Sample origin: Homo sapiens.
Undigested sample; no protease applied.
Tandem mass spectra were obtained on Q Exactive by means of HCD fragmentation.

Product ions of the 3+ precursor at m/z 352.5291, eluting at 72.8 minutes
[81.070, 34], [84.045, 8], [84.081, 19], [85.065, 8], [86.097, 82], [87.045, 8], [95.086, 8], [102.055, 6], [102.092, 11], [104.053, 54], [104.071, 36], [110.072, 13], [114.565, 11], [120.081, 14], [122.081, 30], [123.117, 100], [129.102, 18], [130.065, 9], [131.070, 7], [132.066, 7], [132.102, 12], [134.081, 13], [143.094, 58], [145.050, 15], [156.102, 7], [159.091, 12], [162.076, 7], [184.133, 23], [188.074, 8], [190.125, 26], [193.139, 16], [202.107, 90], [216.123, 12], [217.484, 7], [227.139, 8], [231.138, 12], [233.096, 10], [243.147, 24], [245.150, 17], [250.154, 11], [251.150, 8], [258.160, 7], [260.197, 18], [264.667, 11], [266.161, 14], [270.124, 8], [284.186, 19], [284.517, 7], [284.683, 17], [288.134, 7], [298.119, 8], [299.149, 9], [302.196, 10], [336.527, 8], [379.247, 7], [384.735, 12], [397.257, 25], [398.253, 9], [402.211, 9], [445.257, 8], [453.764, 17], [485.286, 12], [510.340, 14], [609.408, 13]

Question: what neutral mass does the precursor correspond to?
Multiplying (m/z − 1.00728) by 3 gives a neutral mass of 1054.565 Da.

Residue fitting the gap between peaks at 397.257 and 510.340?
The gap equals 113.083 and corresponds to leucine or isoleucine (L/I), which has a residue mass of 113.084.

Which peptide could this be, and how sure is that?
MEWVIHKL (firm)

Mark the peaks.
132.10 = y1, 260.20 = y2, 397.26 = y3, 510.34 = y4, 609.41 = y5, 379.25 = y3-H2O, 453.76 = y7-H2O++, 233.10 = a2, 84.05 = E-H2O immonium, 84.08 = K-NH3 immonium, 86.10 = L/I immonium, 102.06 = E immonium, 104.05 = M immonium, 110.07 = H immonium, 159.09 = W immonium

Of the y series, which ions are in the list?
y1, y2, y3, y4 and y5.

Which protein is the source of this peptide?
PRELI domain containing protein 3B (PRELID3B, Q9Y3B1), residues 160 to 167.

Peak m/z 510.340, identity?
The m/z 510.340 peak is y4, meaning the last 4 residues (IHKL), charge 1+.